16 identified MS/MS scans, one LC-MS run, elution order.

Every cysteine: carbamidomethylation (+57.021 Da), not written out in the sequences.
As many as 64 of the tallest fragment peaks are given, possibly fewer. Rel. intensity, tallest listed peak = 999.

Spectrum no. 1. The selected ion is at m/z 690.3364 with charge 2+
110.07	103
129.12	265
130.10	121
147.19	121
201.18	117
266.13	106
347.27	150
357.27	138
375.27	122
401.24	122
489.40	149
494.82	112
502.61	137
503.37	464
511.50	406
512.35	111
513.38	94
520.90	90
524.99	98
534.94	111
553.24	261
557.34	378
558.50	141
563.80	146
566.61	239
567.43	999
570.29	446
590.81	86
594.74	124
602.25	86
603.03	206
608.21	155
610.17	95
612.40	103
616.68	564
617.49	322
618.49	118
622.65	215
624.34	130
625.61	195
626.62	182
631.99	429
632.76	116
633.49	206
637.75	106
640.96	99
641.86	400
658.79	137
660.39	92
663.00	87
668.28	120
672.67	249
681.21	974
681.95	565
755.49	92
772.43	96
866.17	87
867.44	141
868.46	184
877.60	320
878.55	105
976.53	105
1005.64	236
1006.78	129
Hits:
1. ASSEKGEVSSAAEK (0.90)
Modifications: none
Peak assignments:
129.12	y(1)-H2O
147.19	y(1)
347.27	y(3)
357.27	b(4)-H2O
375.27	b(4)
503.37	b(5)
681.21	prec-H2O++
877.60	y(9)
878.55	y(9) isotope
1005.64	y(10)
1006.78	y(10) isotope

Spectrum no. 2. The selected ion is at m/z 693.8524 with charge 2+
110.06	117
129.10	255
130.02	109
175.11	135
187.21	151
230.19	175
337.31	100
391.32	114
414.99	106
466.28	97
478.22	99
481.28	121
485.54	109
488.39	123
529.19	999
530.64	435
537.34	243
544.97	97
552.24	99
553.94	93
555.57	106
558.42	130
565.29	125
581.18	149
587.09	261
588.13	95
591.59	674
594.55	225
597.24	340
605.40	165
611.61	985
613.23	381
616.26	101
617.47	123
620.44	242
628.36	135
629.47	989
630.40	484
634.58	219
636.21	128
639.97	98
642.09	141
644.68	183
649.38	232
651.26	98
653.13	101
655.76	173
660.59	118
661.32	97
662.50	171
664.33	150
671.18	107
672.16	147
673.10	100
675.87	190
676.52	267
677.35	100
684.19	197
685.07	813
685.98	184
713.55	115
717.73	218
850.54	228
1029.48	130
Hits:
1. TLGHQSSSGVQTGK (0.90)
Modifications: none
Peak assignments:
110.06	immonium H
129.10	y(1)-H2O
187.21	a(2) or y(2)-NH3
391.32	b(4)-H2O
537.34	b(5)
558.42	y(11)++
587.09	y(12)++
676.52	y(7)
677.35	y(7) isotope
685.07	prec-H2O++
850.54	y(9)

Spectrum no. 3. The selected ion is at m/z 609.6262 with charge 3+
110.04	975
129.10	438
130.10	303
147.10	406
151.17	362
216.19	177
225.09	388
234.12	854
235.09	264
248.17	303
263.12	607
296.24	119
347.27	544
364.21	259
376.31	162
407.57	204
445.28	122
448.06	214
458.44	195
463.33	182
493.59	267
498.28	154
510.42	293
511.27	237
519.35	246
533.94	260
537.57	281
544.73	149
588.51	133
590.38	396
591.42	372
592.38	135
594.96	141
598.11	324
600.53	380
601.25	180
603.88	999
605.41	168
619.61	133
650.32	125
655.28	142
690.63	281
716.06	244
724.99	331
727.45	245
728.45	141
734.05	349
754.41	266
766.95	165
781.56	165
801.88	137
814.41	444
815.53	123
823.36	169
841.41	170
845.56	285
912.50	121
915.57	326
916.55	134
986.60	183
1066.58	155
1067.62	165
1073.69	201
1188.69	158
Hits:
1. HSASQQDSATSHAASLTK (0.99)
Modifications: none
Peak assignments:
110.04	immonium H
129.10	y(1)-H2O
147.10	y(1)
225.09	b(2)
248.17	y(2)
296.24	b(3)
364.21	y(7)++
458.44	y(9)++
498.28	b(10)-H2O++
519.35	y(5)
537.57	y(11)++
590.38	y(6)
594.96	y(12)++
603.88	prec-H2O+++
619.61	b(12)++
690.63	b(14)++
724.99	b(15)-H2O++
727.45	y(7)
728.45	y(7) isotope
734.05	b(15)++
754.41	b(7)
781.56	b(16)-H2O++
801.88	y(16)++
814.41	y(8)
815.53	y(8) isotope
823.36	b(8)-H2O
845.56	y(17)++
912.50	b(9)
915.57	y(9)
916.55	y(9) isotope
986.60	y(10)
1073.69	y(11)
1188.69	y(12)

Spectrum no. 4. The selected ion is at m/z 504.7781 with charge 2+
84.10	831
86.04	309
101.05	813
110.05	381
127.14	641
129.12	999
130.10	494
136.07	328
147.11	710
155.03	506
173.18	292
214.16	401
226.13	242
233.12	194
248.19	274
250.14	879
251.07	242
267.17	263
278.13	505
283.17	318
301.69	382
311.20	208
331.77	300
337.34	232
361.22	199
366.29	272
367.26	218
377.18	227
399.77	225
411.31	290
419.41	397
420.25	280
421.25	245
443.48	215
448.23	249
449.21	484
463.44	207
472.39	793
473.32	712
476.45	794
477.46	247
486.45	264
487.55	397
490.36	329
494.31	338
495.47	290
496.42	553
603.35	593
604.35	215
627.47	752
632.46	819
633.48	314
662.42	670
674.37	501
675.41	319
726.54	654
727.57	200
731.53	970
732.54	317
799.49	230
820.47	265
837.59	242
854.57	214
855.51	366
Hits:
1. GPQVHELTK (0.99)
Modifications: none
Peak assignments:
86.04	immonium L/I
110.05	immonium H
127.14	a(2)
129.12	y(1)-H2O
147.11	y(1)
155.03	b(2)
248.19	y(2)
283.17	b(3)
361.22	y(3)
476.45	y(8)++
490.36	y(4)
627.47	y(5)
726.54	y(6)
727.57	y(6) isotope
837.59	y(7)-NH3
854.57	y(7)

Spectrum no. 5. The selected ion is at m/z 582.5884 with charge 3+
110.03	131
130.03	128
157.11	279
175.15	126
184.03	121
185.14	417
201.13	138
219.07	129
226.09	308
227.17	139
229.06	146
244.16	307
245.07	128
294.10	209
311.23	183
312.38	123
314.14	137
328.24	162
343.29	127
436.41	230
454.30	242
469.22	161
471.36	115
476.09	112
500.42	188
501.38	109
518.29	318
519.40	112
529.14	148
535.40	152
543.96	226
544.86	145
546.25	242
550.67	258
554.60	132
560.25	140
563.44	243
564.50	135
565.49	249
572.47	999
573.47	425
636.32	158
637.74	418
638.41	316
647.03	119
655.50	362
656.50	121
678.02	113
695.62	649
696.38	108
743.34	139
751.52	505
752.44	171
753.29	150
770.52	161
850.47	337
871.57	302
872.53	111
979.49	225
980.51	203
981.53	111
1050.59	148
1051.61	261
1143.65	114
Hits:
1. ENIDMGSGATDHSAANR (0.99)
Modifications: none
Peak assignments:
110.03	immonium H
157.11	y(1)-H2O
175.15	y(1)
226.09	b(2)-H2O
244.16	b(2)
343.29	y(3)-NH3
436.41	y(8)++
454.30	b(4)-H2O
500.42	y(10)++ or y(5)-H2O
518.29	y(5)
519.40	y(5) isotope
543.96	y(11)++
546.25	b(11)++
572.47	y(12)++
637.74	y(13)++
655.50	y(6)
656.50	y(6) isotope
695.62	y(14)++
770.52	y(7)
871.57	y(8)
872.53	y(8) isotope
1143.65	y(12)

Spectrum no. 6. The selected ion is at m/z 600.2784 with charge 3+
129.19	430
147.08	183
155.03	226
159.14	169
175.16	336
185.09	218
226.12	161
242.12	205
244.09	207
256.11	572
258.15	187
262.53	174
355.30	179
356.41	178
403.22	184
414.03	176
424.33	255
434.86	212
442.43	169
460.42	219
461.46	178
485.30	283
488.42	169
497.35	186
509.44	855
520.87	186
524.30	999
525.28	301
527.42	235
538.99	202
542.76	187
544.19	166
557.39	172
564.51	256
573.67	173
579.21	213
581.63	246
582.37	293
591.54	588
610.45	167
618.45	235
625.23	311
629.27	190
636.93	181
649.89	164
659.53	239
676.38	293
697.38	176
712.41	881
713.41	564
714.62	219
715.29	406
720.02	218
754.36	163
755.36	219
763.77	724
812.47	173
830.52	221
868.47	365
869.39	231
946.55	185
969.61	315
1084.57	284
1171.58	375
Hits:
1. ASDPGSLSDTGVSTPHDR (0.99)
Modifications: none
Peak assignments:
159.14	b(2)
175.16	y(1)
256.11	b(3)-H2O
434.86	y(8)++
485.30	y(9)++
509.44	y(15)+++
524.30	y(4)
525.28	y(4) isotope
542.76	y(10)++
544.19	b(12)++
625.23	y(5)
697.38	b(8)-H2O
712.41	y(6)
715.29	b(8) or y(14)++
755.36	b(16)++
763.77	y(15)++
830.52	b(9)
868.47	y(8)
869.39	y(8) isotope
969.61	y(9)
1084.57	y(10)
1171.58	y(11)

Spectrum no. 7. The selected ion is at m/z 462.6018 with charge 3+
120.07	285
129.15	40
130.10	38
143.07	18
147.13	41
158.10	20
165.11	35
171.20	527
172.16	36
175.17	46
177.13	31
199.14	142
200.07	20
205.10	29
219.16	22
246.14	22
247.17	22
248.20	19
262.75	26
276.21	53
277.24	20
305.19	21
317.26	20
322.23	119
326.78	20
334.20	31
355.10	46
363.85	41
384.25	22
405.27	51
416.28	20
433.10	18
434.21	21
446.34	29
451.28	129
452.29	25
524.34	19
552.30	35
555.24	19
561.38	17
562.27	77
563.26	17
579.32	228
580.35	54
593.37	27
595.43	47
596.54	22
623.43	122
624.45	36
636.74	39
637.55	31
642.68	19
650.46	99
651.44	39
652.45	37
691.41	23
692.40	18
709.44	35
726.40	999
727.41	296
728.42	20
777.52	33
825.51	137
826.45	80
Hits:
1. LNRPAALGFEAVK (0.90)
Modifications: none
Peak assignments:
120.07	immonium F
129.15	y(1)-H2O
147.13	y(1)
246.14	y(2)
384.25	b(3)
446.34	y(4)
552.30	b(5)
593.37	y(5)
623.43	b(6)
624.45	b(6) isotope
650.46	y(6)
651.44	y(6) isotope

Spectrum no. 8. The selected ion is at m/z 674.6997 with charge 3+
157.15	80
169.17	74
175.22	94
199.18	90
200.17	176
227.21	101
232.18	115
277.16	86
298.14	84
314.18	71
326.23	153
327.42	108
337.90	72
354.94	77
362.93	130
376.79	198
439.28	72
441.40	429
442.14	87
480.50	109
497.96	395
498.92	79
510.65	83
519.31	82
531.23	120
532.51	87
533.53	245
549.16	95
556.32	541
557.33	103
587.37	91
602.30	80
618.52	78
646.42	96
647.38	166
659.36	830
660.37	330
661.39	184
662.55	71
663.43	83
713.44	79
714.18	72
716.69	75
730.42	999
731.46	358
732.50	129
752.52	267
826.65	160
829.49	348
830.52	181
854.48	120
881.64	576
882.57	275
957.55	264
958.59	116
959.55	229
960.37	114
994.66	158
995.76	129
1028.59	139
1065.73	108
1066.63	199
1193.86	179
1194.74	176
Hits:
1. RLASQPVELAQVAGANNGAR (0.99)
Modifications: none
Peak assignments:
157.15	y(1)-H2O
175.22	y(1)
376.79	b(7)++
441.40	b(8)++
497.96	b(9)++
531.23	y(5)
533.53	b(10)++
556.32	b(5)
557.33	b(5) isotope
602.30	y(6)
659.36	y(7)
660.37	y(7) isotope
713.44	y(8)-NH3
730.42	y(8)
731.46	y(8) isotope
752.52	b(7)
829.49	y(9)
830.52	y(9) isotope
881.64	b(8)
882.57	b(8) isotope
957.55	y(10)
958.59	y(10) isotope
994.66	b(9)
1028.59	y(11)
1065.73	b(10)
1193.86	b(11)

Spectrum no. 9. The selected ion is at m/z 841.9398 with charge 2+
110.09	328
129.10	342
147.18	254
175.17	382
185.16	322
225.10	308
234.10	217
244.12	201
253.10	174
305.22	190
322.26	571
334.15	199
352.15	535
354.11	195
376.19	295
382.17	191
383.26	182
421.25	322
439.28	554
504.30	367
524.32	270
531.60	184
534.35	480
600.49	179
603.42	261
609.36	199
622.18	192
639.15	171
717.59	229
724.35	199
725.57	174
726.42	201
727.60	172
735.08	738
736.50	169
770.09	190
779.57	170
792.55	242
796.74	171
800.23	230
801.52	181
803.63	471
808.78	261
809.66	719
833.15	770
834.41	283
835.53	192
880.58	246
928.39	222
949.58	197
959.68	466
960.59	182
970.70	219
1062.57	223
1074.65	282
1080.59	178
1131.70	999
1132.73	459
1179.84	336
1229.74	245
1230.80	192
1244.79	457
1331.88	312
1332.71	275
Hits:
1. VDHSIGDGVSLVQAASK (0.99)
Modifications: none
Peak assignments:
110.09	immonium H
129.10	y(1)-H2O
147.18	y(1)
234.10	y(2)
305.22	y(3)
334.15	b(3)-H2O
352.15	b(3)
376.19	y(4)
421.25	b(4)-H2O
439.28	b(4)
504.30	y(5)
524.32	a(5)
534.35	b(5)-H2O
603.42	y(6)
609.36	b(6)
724.35	b(7)
735.08	y(15)++
792.55	y(16)++
803.63	y(8)
833.15	prec-H2O++
880.58	b(9)
949.58	b(10)-H2O
959.68	y(10)
960.59	y(10) isotope
1062.57	b(11)-H2O
1074.65	y(11)
1080.59	b(11)
1131.70	y(12)
1132.73	y(12) isotope
1179.84	b(12)
1244.79	y(13)
1331.88	y(14)
1332.71	y(14) isotope

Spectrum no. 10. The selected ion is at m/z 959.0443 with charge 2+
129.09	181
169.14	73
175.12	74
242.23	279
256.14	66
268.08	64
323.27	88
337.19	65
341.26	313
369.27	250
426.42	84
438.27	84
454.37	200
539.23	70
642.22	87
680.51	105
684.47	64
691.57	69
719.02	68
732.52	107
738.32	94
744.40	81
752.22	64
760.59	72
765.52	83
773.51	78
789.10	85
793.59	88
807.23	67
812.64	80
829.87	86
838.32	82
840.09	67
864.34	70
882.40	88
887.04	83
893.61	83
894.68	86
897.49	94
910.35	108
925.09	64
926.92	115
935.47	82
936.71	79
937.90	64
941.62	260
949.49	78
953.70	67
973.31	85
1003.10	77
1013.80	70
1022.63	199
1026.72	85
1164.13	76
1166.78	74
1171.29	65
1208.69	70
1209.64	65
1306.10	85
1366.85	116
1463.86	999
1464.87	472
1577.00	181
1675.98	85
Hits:
1. LKVLPASSVSAVSSTAPFR (0.99)
Modifications: none
Peak assignments:
175.12	y(1)
242.23	b(2)
323.27	b(3)-H2O
341.26	b(3)
426.42	a(4)
454.37	b(4)
691.57	b(7)-H2O
732.52	y(15)++
765.52	y(7)
789.10	y(16)++
893.61	y(18)-H2O++
935.47	y(9)
1022.63	y(10)
1208.69	y(12)
1209.64	y(12) isotope
1366.85	y(14)
1463.86	y(15)
1464.87	y(15) isotope
1577.00	y(16)
1675.98	y(17)

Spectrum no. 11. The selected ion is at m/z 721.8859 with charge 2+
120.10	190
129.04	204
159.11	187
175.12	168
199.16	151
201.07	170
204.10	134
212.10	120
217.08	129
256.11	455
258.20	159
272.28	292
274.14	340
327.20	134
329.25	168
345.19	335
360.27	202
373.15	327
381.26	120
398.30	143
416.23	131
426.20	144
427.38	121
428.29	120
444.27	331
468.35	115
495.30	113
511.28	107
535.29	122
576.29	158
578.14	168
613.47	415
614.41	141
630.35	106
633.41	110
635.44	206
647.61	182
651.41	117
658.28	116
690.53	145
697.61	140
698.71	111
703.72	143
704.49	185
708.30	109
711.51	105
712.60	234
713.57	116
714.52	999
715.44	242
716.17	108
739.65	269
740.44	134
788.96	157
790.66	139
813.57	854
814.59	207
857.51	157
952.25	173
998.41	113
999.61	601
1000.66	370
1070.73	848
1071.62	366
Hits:
1. DTGVAWVTGPVGVGK (0.99)
Modifications: none
Peak assignments:
159.11	immonium W
199.16	b(2)-H2O
204.10	y(2)
217.08	b(2)
256.11	b(3)-H2O
274.14	b(3)
345.19	a(4)
360.27	y(4)
373.15	b(4)
416.23	a(5)
426.20	b(5)-H2O
444.27	b(5)
613.47	y(7)
614.41	y(7) isotope
630.35	b(6)
714.52	y(8)
715.44	y(8) isotope
813.57	y(9)
814.59	y(9) isotope
999.61	y(10)
1000.66	y(10) isotope
1070.73	y(11)
1071.62	y(11) isotope

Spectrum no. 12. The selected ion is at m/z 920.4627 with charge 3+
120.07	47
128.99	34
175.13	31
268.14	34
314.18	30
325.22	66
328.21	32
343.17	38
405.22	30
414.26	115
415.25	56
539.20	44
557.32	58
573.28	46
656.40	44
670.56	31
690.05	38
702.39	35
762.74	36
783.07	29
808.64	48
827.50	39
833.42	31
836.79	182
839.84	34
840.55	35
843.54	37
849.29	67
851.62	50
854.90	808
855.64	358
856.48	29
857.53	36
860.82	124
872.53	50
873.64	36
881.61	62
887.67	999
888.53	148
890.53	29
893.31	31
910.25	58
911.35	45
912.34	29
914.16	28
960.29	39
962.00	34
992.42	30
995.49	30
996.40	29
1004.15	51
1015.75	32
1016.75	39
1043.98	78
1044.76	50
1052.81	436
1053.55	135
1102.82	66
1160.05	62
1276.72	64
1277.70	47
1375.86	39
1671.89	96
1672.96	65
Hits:
1. LTQVDVPSTFPAQVEEEEDLKASAR (0.90)
Modifications: none
Peak assignments:
120.07	immonium F
175.13	y(1)
325.22	b(3)-H2O
343.17	b(3)
414.26	a(4)
557.32	b(5)
656.40	b(6)
836.79	y(15)++
840.55	b(8)
872.53	y(8)-NH3
873.64	y(8)-NH3 isotope
910.25	y(16)++
1004.15	y(18)++
1052.81	y(19)++
1276.72	y(11)
1277.70	y(11) isotope
1375.86	y(12)
1671.89	y(15)
1672.96	y(15) isotope

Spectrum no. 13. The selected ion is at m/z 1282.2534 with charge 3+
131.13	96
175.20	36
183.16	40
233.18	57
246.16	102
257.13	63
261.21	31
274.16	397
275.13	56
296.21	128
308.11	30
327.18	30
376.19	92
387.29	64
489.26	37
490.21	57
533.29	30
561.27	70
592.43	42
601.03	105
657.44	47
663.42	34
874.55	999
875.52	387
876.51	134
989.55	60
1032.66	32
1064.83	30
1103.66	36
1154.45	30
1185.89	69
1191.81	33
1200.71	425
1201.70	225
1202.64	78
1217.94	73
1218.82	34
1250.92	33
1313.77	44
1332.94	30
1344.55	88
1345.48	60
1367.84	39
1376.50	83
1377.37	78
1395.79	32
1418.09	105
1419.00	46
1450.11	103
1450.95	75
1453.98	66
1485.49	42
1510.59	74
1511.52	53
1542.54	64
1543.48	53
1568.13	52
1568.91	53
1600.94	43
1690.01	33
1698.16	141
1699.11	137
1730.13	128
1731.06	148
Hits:
1. LCLPYDNAFSTETRLPM(+15.99)TSCGTLPNDPNACSVAR (0.99)
Modifications: oxidation on M17
Peak assignments:
175.20	y(1)
246.16	y(2)
274.16	b(2)
387.29	b(3)
592.43	y(5)
601.03	y(11)++
657.44	y(12)++
663.42	y(6)
874.55	y(8)
875.52	y(8) isotope
989.55	y(9)
1032.66	y(19)++
1103.66	y(10)
1200.71	y(11)
1201.70	y(11) isotope
1217.94	y(22)++
1313.77	y(12)
1332.94	y(24)++
1376.50	y(25)++
1450.11	y(26)++
1485.49	y(27)++
1542.54	y(28)++
1698.16	b(30)-H2O++
1730.13	y(31)++

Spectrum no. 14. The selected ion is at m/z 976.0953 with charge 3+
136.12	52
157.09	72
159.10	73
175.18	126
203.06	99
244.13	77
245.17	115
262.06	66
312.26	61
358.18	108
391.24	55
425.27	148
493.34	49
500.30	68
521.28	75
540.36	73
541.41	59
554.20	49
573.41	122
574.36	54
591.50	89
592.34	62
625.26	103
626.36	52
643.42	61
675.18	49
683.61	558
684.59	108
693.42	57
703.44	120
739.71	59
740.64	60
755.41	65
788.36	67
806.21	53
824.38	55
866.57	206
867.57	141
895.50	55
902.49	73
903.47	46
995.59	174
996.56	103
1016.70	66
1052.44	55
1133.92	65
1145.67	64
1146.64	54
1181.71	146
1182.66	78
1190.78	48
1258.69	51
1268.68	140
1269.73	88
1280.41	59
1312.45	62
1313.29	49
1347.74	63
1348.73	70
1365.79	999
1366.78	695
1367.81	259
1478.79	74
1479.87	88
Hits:
1. SDTPM(+15.99)LYAYM(+15.99)NELPSWEYYDLHR (0.99)
Modifications: oxidation on M5 and oxidation on M10
Peak assignments:
136.12	immonium Y
159.10	immonium W
175.18	y(1)
203.06	b(2)
312.26	y(2)
425.27	y(3)
540.36	y(4)
591.50	y(8)++
643.42	b(6)-H2O
683.61	y(10)++
703.44	y(5)
824.38	b(7)
866.57	y(6)
867.57	y(6) isotope
895.50	b(8)
995.59	y(7)
996.56	y(7) isotope
1016.70	y(15)++
1133.92	y(17)++
1181.71	y(8)
1182.66	y(8) isotope
1268.68	y(9)
1269.73	y(9) isotope
1312.45	y(20)++
1347.74	y(10)-H2O
1348.73	y(10)-NH3
1365.79	y(10)
1366.78	y(10) isotope
1478.79	y(11)

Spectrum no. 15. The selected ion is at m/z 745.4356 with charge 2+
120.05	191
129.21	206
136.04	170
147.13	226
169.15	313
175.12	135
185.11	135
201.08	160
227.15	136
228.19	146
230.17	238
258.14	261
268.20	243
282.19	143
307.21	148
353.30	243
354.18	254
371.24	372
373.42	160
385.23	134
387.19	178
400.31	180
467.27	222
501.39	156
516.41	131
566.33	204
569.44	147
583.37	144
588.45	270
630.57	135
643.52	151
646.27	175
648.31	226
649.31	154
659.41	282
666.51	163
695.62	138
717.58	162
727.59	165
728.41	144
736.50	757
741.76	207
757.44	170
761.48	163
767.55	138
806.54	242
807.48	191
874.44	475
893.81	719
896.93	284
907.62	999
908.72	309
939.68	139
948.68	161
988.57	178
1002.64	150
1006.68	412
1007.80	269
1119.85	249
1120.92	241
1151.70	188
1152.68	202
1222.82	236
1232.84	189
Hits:
1. QELLVTFASQIIK (0.99)
Modifications: none
Peak assignments:
120.05	immonium F
129.21	y(1)-H2O
147.13	y(1)
230.17	a(2)
258.14	b(2)
353.30	b(3)-H2O
354.18	b(3)-NH3
371.24	b(3)
373.42	y(3)
467.27	b(4)-NH3
501.39	y(4)
566.33	b(5)-NH3
583.37	b(5)
588.45	y(5)
659.41	y(6)
666.51	b(6)-H2O
736.50	prec-H2O++
806.54	y(7)
907.62	y(8)
908.72	y(8) isotope
1006.68	y(9)
1007.80	y(9) isotope
1119.85	y(10)
1232.84	y(11)

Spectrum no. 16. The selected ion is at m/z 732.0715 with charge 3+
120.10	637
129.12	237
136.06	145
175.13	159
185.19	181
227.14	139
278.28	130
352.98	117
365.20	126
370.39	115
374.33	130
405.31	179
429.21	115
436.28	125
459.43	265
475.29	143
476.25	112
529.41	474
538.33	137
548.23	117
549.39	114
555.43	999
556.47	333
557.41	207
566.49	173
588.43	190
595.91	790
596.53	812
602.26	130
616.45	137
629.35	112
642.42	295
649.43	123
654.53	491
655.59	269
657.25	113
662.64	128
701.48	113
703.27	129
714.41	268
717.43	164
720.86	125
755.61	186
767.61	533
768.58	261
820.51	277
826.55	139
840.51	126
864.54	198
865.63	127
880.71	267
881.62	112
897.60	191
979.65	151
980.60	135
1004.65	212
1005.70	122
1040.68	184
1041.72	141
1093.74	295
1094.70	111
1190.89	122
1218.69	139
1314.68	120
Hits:
1. LAPFATM(+15.99)SGSSTFLIVPLAVR (0.90)
Modifications: oxidation on M7
Peak assignments:
120.10	immonium F
175.13	y(1)
185.19	b(2)
278.28	y(5)++
429.21	b(4)
555.43	y(5)
556.47	y(5) isotope
654.53	y(6)
655.59	y(6) isotope
714.41	b(14)++
767.61	y(7)
768.58	y(7) isotope
820.51	b(16)++
864.54	a(9)
880.71	y(8)
881.62	y(8) isotope
979.65	b(10)
1314.68	b(13)

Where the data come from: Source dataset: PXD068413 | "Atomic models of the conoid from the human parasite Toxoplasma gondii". The sample was prepared from Toxoplasma gondii. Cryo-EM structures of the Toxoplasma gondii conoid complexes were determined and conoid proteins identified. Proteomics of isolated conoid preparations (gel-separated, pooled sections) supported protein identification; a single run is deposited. Isolated conoid preparation run on 12% Bis-Tris SDS-PAGE, lanes cut into three sections and pooled, in-gel trypsin digestion; 2 h gradient on C18 CSH nanocolumn, Orbitrap Eclipse OT-IT-HCD. Digestion protease: trypsin. Data acquired on Orbitrap Eclipse. Fragment m/z values are accurate only to about 0.5.